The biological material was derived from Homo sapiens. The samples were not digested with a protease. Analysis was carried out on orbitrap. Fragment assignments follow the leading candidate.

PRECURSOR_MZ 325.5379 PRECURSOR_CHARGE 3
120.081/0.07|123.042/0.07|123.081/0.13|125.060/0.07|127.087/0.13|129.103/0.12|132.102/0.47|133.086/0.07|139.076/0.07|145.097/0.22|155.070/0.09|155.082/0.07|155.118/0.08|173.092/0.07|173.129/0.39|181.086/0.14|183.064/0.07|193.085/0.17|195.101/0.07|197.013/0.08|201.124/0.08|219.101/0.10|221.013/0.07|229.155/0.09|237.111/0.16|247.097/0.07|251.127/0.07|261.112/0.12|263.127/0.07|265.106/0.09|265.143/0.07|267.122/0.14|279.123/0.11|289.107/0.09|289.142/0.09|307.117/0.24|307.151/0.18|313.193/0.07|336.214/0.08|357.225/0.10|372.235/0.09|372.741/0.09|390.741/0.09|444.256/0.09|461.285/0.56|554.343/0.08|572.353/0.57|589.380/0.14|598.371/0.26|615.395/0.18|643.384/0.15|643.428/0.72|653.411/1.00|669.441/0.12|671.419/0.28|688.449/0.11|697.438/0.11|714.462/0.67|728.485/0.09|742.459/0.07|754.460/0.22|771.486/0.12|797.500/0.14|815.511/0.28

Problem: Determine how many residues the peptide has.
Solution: Residues: 9.

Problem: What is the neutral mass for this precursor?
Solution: Using (m/z − 1.00728) × 3, the mass is 973.592 Da.

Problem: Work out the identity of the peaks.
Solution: y1 (132.102), b2 (201.124), b3 (357.225), b4 (444.256), b5 (572.353), b6 (671.419), b6^2+ (336.214), b5-H2O (554.343), b6-H2O (653.411), b7-H2O (754.460), a2 (173.129), a6 (643.428), internal-RSK (372.235)

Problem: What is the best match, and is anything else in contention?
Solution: SLRSKVTAI, very strong, 99%

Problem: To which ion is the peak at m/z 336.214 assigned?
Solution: m/z 336.214: b6^2+, the first 6 residues (SLRSKV), charge 2+.